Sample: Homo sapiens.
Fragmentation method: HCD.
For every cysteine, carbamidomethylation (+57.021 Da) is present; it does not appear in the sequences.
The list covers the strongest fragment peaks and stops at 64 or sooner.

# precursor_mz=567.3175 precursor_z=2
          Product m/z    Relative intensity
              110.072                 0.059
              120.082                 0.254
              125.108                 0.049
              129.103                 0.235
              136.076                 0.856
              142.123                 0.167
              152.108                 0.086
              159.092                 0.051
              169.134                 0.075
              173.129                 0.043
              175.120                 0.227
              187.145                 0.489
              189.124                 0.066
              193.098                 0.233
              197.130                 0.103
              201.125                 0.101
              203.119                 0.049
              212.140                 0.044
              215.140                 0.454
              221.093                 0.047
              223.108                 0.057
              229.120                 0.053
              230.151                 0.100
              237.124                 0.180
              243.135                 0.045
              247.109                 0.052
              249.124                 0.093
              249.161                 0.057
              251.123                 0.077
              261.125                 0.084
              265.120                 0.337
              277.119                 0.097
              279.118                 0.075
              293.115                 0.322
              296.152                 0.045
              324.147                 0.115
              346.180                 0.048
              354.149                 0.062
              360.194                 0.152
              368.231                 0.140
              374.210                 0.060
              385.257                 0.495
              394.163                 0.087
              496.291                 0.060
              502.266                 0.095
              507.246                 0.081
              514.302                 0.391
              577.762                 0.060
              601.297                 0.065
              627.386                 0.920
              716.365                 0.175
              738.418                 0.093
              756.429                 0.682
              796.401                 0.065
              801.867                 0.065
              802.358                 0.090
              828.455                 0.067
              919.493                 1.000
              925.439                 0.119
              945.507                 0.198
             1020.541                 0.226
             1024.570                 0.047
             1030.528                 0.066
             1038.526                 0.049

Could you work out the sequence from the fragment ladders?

Precursor: m/z 567.3175; charge: 2+; neutral mass: 1132.620 Da.

y series (read from the C-terminus; start 19.018, water plus a proton):
y1 175.120: +156.102 = R
y3 385.257: +210.137 = a gap consistent with L/I + P
y4 514.302: +129.045 = E
y5 627.386: +113.084 = L/I
y6 756.429: +129.043 = E
y7 919.493: +163.064 = Y
y8 1020.541: +101.048 = T
From the last y ion to the intact peptide (MH+): 113.09 = L/I

We read the b series from the N-terminus, starting from a proton (1.007):
b2 215.140: +214.133 = a gap consistent with L/I + T
b4 507.246: +292.106 = a gap consistent with E + Y

Combined: LTYELE[210.137 Da]R. These steps give only the mass of each gap. Each L may be isoleucine.

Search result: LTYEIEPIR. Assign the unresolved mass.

210.137 Da is PI, whose residues add up to 210.137.
Peptide mass: 1132.613 Da (calculated).

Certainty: confident, 99%
Peak identities: 919.493 -> y_7 | 627.386 -> y_5 | 136.076 -> imm. Y | 756.429 -> y_6 | 385.257 -> y_3 | 187.145 -> a_2 | 215.140 -> b_2 | 514.302 -> y_4 | 265.120 -> internal TY | 293.115 -> internal YE | 175.120 -> y_1 | 1020.541 -> y_8 | 237.124 -> internal TY-CO | 360.194 -> b_3-H2O | 368.231 -> y_3-NH3 | 197.130 -> b_2-H2O | 502.266 -> y_8-NH3++ | 738.418 -> y_6-H2O | 394.163 -> internal TYE | 507.246 -> b_4 | 496.291 -> y_4-H2O | 247.109 -> internal TY-H2O | 243.135 -> internal EI